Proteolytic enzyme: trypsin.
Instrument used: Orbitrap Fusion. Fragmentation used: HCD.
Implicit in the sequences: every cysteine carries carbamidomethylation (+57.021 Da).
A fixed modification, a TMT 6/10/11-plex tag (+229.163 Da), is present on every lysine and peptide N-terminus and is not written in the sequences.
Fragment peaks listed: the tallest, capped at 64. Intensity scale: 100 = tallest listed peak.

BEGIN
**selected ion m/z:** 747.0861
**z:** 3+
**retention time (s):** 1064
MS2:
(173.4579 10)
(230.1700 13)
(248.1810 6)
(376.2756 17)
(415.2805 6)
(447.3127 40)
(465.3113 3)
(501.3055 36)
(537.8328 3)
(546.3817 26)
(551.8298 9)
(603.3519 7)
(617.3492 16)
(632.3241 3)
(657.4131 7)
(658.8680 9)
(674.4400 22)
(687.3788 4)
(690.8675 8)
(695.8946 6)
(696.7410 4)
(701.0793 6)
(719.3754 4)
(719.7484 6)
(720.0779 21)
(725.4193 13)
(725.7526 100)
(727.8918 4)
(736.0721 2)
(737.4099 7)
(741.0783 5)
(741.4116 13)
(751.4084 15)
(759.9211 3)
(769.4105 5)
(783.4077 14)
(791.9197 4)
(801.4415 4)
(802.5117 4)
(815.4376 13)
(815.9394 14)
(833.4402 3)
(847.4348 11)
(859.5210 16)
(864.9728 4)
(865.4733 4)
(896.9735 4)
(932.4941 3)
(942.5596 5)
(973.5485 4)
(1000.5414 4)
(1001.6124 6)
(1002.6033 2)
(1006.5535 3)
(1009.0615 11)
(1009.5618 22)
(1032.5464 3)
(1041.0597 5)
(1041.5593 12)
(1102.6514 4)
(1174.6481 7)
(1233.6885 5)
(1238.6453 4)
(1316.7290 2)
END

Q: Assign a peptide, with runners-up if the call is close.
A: LKEGDTMM(+15.99)GQQVAK (99%)

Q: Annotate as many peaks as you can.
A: whole tag 230.1700; y1 376.2756; b3²⁺ 415.2805; y2 447.3127; b5²⁺ 501.3055; y3 546.3817; b6²⁺ 551.8298; b7²⁺ 617.3492; y4-NH3 657.4131; y4 674.4400; b8²⁺ 690.8675; b9²⁺ 719.3754; precursor-CH4SO³⁺ 725.7526; precursor-H2O³⁺ 741.0783; precursor-NH3³⁺ 741.4116; b10²⁺ 783.4077; b11²⁺ 847.4348; y6 859.5210; b12²⁺ 896.9735; b13²⁺ 932.4941; y7-CH4SO 942.5596; b5 1001.6124; y7 1006.5535; b6 1102.6514; y9-CH4SO 1174.6481; b7 1233.6885; y9 1238.6453; b8-CH4SO 1316.7290

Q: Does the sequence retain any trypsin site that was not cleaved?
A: Yes: after K2 (1 in all).